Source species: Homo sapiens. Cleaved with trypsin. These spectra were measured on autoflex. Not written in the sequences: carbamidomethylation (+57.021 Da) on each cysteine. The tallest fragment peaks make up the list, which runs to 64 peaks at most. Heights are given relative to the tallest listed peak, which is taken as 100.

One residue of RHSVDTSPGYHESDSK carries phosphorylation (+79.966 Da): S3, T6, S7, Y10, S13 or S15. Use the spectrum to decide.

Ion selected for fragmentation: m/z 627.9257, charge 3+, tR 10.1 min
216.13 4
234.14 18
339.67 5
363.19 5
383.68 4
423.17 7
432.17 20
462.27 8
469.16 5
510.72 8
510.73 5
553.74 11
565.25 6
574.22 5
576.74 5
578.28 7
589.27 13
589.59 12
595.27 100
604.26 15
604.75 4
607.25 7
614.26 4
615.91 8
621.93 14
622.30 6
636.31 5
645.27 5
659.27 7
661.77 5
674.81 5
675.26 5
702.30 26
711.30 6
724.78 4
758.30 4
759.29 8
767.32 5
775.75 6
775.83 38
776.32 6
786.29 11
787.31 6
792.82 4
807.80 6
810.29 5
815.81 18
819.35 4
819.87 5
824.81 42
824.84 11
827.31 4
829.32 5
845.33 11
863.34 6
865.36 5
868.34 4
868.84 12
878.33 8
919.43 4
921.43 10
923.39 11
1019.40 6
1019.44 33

The peptide is RHS(+79.97)VDTSPGYHESDSK; the site is S3. Ion evidence (y11++ at 604.26, y12++ at 661.77 and y13++ at 711.30) fits S3, not T6. A modification at S3 accounts for y10++ at 553.74, y11++ at 604.26 and y13++ at 711.30, whereas one at S7 does not. Evidence: b7++ at 432.17, y11++ at 604.26 and y9 at 1019.44. Fits S3. Does not fit Y10.

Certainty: 0.99
Annotation: y2 = 234.14; y5 = 565.25; y6 = 702.30; y7 = 865.36; y9 = 1019.44; y10++ = 553.74; y11++ = 604.26; y12++ = 661.77; y13++ = 711.30; b5 = 675.26; b6 = 776.32; b7 = 863.34; b7++ = 432.17; b11++ = 659.27; b13++ = 767.32; b14++ = 824.81; b15++ = 868.34; y2-H2O = 216.13; y14-NH3++ = 786.29; b3-H3PO4 = 363.19; b6-H2O = 758.30; b6-NH3 = 759.29; b6-H3PO4++ = 339.67; b7-H2O = 845.33; b7-H2O++ = 423.17; b9-H3PO4 = 919.43; b12-H3PO4++ = 674.81; b14-H3PO4++ = 775.83; b14-H2O++ = 815.81; b15-H3PO4++ = 819.35; prec-H3PO4+++ = 595.27; prec-H2O+++ = 621.93